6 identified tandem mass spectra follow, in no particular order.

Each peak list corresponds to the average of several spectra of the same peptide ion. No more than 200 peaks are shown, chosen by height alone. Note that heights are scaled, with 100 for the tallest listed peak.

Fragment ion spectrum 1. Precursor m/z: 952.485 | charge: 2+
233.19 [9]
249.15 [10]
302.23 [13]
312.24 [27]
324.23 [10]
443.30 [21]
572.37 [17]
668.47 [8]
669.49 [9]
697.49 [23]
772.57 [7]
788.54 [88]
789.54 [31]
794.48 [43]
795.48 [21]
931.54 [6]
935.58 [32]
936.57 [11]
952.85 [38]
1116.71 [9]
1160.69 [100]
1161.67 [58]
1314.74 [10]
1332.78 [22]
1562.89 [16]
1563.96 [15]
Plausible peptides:
1. MPITEATPQFPINPYGK (0.90)
Fragment matches: [(788.54, "y7"), (935.58, "y8"), (1160.69, "y10"), (1332.78, "y12"), (1562.89, "y14"), (443.30, "b4"), (572.37, "b5"), (1116.71, "b10"), (1314.74, "y12-H2O"), (324.23, "b3-H2O"), (789.54, "y7 isotope"), (936.57, "y8 isotope"), (1161.67, "y10 isotope"), (1563.96, "y14 isotope")]

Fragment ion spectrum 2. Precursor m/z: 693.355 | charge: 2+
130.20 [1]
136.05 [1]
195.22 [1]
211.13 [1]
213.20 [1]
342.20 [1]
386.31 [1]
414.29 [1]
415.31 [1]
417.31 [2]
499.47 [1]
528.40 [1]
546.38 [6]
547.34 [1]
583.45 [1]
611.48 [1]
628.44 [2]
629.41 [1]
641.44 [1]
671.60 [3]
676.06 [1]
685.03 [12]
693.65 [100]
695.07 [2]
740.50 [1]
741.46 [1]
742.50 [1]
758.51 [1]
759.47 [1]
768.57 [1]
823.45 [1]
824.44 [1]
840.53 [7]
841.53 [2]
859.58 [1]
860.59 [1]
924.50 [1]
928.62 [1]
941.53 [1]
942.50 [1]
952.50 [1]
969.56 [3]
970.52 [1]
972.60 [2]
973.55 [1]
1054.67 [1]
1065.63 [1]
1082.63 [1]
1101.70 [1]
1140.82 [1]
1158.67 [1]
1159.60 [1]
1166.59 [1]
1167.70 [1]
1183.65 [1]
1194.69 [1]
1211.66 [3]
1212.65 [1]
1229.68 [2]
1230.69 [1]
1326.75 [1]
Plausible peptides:
1. RAGELTPDELER (0.99)
Fragment matches: [(417.31, "y3"), (546.38, "y4"), (758.51, "y6"), (859.58, "y7"), (972.60, "y8"), (1158.67, "y10"), (1229.68, "y11"), (414.29, "b4"), (628.44, "b6"), (840.53, "b8"), (969.56, "b9"), (1082.63, "b10"), (1211.66, "b11"), (528.40, "y4-H2O"), (740.50, "y6-H2O"), (741.46, "y6-NH3"), (211.13, "b2-NH3"), (611.48, "b6-NH3"), (823.45, "b8-NH3"), (952.50, "b9-NH3"), (1065.63, "b10-NH3"), (1194.69, "b11-NH3"), (386.31, "a4"), (941.53, "a9"), (1054.67, "a10"), (1183.65, "a11"), (415.31, "b4 isotope"), (547.34, "y4 isotope"), (629.41, "b6 isotope"), (759.47, "y6 isotope"), (824.44, "b8-NH3 isotope"), (860.59, "y7 isotope"), (970.52, "b9 isotope"), (973.55, "y8 isotope"), (1159.60, "y10 isotope"), (1230.69, "y11 isotope")]

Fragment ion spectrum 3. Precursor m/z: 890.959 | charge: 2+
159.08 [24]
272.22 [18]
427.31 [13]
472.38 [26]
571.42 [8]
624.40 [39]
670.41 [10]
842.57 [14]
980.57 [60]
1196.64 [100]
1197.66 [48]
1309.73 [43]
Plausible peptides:
1. LVSTAISEGWLDASFGK (0.90)
Fragment matches: [(624.40, "y6"), (980.57, "y9"), (1196.64, "y11"), (1309.73, "y12"), (472.38, "b5"), (272.22, "a3"), (159.08, "imm W"), (1197.66, "y11 isotope")]

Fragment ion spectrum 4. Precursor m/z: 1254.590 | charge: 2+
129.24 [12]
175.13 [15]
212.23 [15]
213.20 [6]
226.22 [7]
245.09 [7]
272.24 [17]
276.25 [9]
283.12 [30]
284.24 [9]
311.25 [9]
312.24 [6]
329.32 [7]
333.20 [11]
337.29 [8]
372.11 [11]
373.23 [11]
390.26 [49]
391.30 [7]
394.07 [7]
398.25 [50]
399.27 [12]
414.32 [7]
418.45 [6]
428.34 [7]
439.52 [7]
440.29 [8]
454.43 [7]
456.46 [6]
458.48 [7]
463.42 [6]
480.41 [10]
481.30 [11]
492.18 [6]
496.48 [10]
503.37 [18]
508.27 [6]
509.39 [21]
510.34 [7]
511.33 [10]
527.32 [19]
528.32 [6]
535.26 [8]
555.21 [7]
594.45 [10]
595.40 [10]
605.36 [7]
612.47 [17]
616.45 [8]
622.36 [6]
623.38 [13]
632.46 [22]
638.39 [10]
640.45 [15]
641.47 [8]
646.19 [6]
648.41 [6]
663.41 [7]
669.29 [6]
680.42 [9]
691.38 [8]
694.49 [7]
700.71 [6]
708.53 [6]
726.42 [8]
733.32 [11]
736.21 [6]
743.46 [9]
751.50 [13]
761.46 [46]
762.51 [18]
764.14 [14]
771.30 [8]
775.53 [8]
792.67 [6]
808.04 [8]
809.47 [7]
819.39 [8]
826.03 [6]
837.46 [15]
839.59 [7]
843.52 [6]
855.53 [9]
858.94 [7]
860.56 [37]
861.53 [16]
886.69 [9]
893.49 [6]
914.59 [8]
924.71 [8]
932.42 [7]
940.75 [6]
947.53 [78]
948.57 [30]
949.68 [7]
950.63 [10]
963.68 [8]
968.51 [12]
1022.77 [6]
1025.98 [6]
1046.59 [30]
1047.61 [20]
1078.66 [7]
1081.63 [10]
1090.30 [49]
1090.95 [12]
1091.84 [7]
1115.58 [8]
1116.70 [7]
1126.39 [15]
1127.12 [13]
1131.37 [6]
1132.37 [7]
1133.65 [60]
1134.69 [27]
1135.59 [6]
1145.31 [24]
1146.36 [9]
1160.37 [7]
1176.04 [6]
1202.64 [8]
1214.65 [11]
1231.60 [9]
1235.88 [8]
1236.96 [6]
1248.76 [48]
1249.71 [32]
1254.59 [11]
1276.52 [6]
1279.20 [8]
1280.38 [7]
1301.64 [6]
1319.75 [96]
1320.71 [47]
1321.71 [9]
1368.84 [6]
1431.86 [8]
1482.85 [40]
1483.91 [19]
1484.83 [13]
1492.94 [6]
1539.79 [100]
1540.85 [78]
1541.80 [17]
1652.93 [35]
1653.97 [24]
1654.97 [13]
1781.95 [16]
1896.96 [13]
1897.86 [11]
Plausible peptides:
1. LSQPN(+0.98)ADELGYADSVSVEEIGGTR (0.85)
2. LSQ(+0.98)PNADELGYADSVSVEEIGGTR (0.15)
Fragment matches, taking the likeliest candidate: [(175.13, "y1"), (276.25, "y2"), (333.20, "y3"), (390.26, "y4"), (503.37, "y5"), (632.46, "y6"), (761.46, "y7"), (860.56, "y8"), (947.53, "y9"), (1046.59, "y10"), (1133.65, "y11"), (1248.76, "y12"), (1319.75, "y13"), (1482.85, "y14"), (1539.79, "y15"), (1652.93, "y16"), (1781.95, "y17"), (1896.96, "y18"), (329.32, "b3"), (612.47, "b6"), (743.46, "y7-H2O"), (843.52, "y8-NH3"), (1115.58, "y11-H2O"), (1301.64, "y13-H2O"), (311.25, "b3-H2O"), (594.45, "b6-H2O"), (595.40, "b6-NH3"), (398.25, "a4"), (391.30, "y4 isotope"), (762.51, "y7 isotope"), (861.53, "y8 isotope"), (948.57, "y9 isotope"), (1047.61, "y10 isotope"), (1134.69, "y11 isotope"), (1249.71, "y12 isotope"), (1320.71, "y13 isotope"), (1483.91, "y14 isotope"), (1540.85, "y15 isotope"), (1653.97, "y16 isotope"), (1897.86, "y18 isotope")]

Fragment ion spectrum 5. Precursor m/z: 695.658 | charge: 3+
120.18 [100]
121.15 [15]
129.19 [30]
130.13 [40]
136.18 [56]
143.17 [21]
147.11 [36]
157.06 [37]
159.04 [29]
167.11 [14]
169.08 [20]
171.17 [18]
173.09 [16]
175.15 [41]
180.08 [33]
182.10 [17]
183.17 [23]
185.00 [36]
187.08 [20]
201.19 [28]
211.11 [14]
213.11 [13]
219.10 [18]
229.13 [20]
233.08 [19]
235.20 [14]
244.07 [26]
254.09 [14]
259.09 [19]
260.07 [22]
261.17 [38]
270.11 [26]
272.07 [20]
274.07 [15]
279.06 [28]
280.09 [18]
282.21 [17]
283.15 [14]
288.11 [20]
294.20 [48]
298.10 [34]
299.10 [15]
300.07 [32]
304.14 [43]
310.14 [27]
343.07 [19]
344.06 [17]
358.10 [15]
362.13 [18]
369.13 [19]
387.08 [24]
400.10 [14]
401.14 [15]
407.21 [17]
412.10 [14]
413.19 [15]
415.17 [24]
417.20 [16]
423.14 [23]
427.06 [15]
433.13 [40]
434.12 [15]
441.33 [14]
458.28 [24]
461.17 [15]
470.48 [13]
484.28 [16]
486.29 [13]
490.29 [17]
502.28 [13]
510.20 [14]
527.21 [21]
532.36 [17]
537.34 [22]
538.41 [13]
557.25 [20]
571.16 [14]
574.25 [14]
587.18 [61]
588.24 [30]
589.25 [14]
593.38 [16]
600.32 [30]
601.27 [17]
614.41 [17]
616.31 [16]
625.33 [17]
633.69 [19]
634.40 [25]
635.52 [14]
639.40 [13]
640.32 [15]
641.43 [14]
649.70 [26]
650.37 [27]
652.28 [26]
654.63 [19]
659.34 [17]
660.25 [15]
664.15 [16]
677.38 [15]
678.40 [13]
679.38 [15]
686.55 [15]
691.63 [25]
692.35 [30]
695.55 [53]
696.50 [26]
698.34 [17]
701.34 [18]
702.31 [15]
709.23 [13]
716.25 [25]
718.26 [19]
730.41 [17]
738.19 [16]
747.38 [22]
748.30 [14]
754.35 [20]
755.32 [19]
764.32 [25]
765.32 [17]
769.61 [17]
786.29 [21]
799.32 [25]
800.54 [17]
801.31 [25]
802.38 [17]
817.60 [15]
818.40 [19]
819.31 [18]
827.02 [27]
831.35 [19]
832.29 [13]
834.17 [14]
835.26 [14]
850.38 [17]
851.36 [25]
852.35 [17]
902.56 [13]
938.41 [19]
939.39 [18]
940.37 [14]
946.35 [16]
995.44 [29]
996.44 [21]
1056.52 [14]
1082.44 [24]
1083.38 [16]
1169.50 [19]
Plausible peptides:
1. LM(+15.99)TAPSDSPSSGSSGNWLFK (0.99)
Fragment matches: [(147.11, "y1"), (294.20, "y2"), (407.21, "y3"), (593.38, "y4"), (764.32, "y6"), (851.36, "y7"), (938.41, "y8"), (995.44, "y9"), (1082.44, "y10"), (1169.50, "y11"), (677.38, "y13²⁺"), (827.02, "y16²⁺"), (261.17, "b2"), (362.13, "b3"), (433.13, "b4"), (574.25, "b12²⁺"), (130.13, "y1-NH3"), (415.17, "b4-H2O"), (801.31, "b8-H2O"), (233.08, "a2"), (502.28, "b10²⁺ or a5"), (120.18, "imm F"), (159.04, "imm W"), (434.12, "b4 isotope"), (852.35, "y7 isotope"), (996.44, "y9 isotope"), (1083.38, "y10 isotope")]

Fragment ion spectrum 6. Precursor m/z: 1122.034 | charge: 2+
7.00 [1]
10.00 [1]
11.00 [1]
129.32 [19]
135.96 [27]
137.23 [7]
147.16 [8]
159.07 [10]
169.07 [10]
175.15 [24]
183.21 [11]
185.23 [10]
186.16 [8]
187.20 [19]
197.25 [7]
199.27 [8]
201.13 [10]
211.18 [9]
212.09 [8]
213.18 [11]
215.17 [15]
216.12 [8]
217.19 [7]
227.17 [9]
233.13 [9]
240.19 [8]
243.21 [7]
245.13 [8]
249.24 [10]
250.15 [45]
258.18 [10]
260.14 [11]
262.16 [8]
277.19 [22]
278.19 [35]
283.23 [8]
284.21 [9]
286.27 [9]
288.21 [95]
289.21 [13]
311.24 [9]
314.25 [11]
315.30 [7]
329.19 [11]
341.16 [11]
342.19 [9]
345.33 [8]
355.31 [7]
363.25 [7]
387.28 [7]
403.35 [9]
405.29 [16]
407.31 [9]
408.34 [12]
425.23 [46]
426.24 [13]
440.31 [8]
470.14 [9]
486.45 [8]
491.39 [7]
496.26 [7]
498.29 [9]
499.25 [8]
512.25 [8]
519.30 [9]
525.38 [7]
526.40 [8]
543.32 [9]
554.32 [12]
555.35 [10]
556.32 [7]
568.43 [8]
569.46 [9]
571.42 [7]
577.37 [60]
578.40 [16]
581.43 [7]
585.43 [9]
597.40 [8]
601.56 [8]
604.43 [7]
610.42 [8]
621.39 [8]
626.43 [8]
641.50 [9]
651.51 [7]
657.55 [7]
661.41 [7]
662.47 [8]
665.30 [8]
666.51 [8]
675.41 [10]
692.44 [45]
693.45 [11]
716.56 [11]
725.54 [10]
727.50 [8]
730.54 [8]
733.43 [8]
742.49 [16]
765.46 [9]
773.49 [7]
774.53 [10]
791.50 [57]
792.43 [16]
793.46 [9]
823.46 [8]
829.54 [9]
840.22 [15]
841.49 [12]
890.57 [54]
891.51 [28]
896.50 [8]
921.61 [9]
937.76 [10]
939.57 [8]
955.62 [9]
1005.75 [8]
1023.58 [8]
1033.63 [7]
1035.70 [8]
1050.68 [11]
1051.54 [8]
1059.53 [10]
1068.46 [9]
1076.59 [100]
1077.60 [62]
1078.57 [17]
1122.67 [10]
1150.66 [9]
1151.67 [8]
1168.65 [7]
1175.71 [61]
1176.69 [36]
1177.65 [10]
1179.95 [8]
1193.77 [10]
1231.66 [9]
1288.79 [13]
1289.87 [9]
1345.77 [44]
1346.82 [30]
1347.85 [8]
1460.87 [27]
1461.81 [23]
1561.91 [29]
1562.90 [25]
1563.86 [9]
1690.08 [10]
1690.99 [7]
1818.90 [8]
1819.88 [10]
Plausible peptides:
1. NYFEQTDGLVWVVDSSDIR (0.99)
Fragment matches: [(175.15, "y1"), (288.21, "y2"), (403.35, "y3"), (577.37, "y5"), (692.44, "y6"), (791.50, "y7"), (890.57, "y8"), (1076.59, "y9"), (1175.71, "y10"), (1288.79, "y11"), (1345.77, "y12"), (1460.87, "y13"), (1561.91, "y14"), (1818.90, "y16"), (278.19, "b2"), (425.23, "b3"), (554.32, "b4"), (1068.46, "b9"), (675.41, "y6-NH3"), (773.49, "y7-H2O"), (260.14, "b2-H2O"), (407.31, "b3-H2O"), (665.30, "b5-NH3"), (765.46, "b6-H2O"), (1150.66, "b10-NH3"), (250.15, "a2"), (526.40, "a4"), (159.07, "imm W"), (426.24, "b3 isotope"), (578.40, "y5 isotope"), (693.45, "y6 isotope"), (792.43, "y7 isotope"), (891.51, "y8 isotope"), (1077.60, "y9 isotope"), (1151.67, "b10-NH3 isotope"), (1176.69, "y10 isotope"), (1289.87, "y11 isotope"), (1346.82, "y12 isotope"), (1461.81, "y13 isotope"), (1562.90, "y14 isotope"), (1819.88, "y16 isotope")]

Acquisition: Sampled organism(s): Zea mays. Fragmentation: HCD. Fragment m/z values are accurate only to about 0.5.